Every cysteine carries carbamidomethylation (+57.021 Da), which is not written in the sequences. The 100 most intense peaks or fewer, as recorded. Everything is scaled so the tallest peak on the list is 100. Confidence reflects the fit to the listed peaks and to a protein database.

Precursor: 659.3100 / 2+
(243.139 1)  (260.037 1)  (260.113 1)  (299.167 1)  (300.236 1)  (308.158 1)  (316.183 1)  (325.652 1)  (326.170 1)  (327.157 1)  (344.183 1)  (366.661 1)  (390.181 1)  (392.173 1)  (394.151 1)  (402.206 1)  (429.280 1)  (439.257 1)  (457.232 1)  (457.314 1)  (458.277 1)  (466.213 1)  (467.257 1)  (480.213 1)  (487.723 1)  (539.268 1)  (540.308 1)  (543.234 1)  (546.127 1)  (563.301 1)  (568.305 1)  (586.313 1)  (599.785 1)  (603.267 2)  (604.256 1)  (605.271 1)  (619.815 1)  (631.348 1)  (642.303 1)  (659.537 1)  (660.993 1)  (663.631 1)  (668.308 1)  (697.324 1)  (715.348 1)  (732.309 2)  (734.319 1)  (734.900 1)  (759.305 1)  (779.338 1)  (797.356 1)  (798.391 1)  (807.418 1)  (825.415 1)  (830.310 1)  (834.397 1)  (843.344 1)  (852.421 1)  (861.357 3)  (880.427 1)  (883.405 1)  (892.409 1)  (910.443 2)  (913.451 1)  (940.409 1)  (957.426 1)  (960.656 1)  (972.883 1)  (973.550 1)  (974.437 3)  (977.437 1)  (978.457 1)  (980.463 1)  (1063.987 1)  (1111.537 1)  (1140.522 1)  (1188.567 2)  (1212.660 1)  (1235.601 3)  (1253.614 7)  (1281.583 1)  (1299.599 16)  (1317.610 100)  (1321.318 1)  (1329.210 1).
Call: EK(+86.04)IEEHGSM(+15.99)R, low, 40%
Observed mass: 1316.605 Da
Ion assignments: 466.213 y4, 603.267 y5, 732.309 y6, 366.661 y6++, 861.357 y7, 974.437 y8, 487.723 y8++, 1188.567 y9, 344.183 b2, 586.313 b4, 715.348 b5, 402.206 y4-CH4SO, 539.268 y5-CH4SO, 668.308 y6-CH4SO, 797.356 y7-CH4SO, 843.344 y7-H2O, 910.443 y8-CH4SO, 326.170 b2-H2O, 327.157 b2-NH3, 439.257 b3-H2O, 834.397 b6-H2O, 892.409 b7-NH3, 978.457 b8-H2O, 1317.610 prec

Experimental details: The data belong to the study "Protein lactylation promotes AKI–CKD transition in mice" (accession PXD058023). Derived from Mus musculus. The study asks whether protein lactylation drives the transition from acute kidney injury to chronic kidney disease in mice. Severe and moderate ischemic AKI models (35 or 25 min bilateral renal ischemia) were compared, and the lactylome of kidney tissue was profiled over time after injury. Sample details: material: kidney. Enzymatic digestion was performed using trypsin. Mass spectrometer: timsTOF Pro. Fragments with a clear isotope pattern were recalculated as singly charged ions.